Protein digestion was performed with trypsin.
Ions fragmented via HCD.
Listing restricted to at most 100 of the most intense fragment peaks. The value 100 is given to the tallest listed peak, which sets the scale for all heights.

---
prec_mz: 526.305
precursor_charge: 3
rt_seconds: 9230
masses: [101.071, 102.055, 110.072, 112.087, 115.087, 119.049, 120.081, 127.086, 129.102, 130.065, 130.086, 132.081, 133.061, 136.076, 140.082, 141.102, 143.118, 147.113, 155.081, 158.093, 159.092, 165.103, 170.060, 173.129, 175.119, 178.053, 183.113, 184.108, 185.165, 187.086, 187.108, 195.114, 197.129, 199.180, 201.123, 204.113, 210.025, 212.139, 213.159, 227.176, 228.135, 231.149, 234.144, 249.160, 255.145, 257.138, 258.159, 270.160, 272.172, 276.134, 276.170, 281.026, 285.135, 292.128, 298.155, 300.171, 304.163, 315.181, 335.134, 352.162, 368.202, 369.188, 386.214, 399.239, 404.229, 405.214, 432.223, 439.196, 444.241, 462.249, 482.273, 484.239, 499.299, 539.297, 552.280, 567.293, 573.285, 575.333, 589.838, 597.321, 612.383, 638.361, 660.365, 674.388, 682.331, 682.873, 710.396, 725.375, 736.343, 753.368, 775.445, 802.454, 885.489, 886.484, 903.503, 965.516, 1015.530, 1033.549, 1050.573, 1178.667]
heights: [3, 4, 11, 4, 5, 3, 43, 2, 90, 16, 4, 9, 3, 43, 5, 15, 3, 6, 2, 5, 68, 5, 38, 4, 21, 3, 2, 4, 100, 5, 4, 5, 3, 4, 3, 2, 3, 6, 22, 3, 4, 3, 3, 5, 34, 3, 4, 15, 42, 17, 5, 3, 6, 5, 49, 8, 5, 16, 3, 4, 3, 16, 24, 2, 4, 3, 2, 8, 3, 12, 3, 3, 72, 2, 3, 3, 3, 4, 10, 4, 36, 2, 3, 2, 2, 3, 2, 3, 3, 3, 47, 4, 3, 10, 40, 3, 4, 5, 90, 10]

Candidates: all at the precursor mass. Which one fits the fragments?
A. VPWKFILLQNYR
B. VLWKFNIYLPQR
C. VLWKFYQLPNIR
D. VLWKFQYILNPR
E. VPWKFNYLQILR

Answer: D (VLWKFQYILNPR). A count of matched b and y ions gives 2 for A, 8 for B, 11 for C, 15 for D and 2 for E.

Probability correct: 0.99
Matched peaks: [(185.165, "a_2"), (1050.573, "y_8"), (499.299, "y_4"), (159.092, "imm. W"), (775.445, "y_6"), (120.081, "imm. F"), (136.076, "imm. Y"), (272.172, "y_2"), (903.503, "y_7"), (612.383, "y_5"), (255.145, "y_2-NH3"), (386.214, "y_3"), (213.159, "b_2"), (175.119, "y_1"), (276.134, "FQ internal"), (369.188, "y_3-NH3"), (315.181, "WK internal"), (462.249, "WKF internal"), (589.838, "y_9++"), (886.484, "y_7-NH3"), (1178.667, "y_9"), (300.171, "LW internal"), (439.196, "FQY internal"), (158.093, "y_1-NH3"), (276.170, "KF internal"), (1033.549, "y_8-NH3"), (292.128, "QY internal"), (404.229, "KFQ internal"), (199.180, "IL-CO internal"), (228.135, "LN internal"), (112.087, "imm. R-NH3"), (575.333, "LWKF internal"), (802.454, "b_6"), (567.293, "KFQY internal"), (227.176, "IL internal"), (101.071, "imm. Q"), (552.280, "FQYI internal"), (482.273, "y_4-NH3"), (965.516, "b_7"), (368.202, "y_3-H2O"), (405.214, "QYI internal"), (682.873, "y_10++"), (399.239, "b_3")]